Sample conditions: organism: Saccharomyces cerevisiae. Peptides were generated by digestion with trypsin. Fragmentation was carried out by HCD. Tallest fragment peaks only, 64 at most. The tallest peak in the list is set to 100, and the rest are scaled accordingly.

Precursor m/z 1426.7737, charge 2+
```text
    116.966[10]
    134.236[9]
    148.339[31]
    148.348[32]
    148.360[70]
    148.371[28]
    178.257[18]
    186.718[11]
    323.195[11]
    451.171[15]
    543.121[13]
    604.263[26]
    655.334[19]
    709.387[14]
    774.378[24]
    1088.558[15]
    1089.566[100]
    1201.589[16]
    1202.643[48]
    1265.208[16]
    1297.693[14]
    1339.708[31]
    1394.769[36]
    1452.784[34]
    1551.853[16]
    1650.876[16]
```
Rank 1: FLPAADALLEM[Oxidation]IVLHLPSPVTAQAYR
Match confidence: weak, 60%
Other contenders: something else, weak, 40%
Peak identities:
1089.566,y10
1202.643,y11
1394.769,prec-CH4SO^2+
1452.784,y13
1339.708,y12
1551.853,y14
1650.876,b15